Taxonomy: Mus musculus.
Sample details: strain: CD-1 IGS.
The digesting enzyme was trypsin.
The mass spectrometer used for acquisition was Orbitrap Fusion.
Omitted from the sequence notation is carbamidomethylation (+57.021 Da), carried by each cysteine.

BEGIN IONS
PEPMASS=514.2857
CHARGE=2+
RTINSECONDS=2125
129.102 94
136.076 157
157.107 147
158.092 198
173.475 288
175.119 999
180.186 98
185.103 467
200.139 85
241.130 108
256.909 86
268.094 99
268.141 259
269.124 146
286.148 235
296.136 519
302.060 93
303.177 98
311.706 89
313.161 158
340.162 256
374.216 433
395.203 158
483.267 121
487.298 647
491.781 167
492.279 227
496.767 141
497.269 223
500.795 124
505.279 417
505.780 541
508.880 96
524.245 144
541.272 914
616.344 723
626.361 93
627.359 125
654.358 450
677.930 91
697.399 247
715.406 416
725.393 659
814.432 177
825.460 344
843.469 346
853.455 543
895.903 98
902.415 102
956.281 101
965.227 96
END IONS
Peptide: (fo)-RQVEIAQR (strong)
Mods: formylation on the N-terminus; Precursor error: -0.2 ppm; Intensity explained: 69%; Bond coverage: 7 of 7; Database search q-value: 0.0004; From protein: Argininosuccinate synthase (Ass1, P16460)
Matched peaks: y1 175.119, b4 541.272, y5 616.344, b6 725.393, y4 487.298, b7 853.455, b2-NH3 296.136, b1 185.103, b5 654.358, y3 374.216, parent-H2O²⁺ 505.279, y6 715.406, y7 843.469, y7-H2O 825.460, y6-H2O 697.399, y2-NH3 286.148, y1-NH3 158.092, b3-NH3 395.203, b2 313.161, a1 157.107, b4-NH3 524.245, y2 303.177, a5 626.361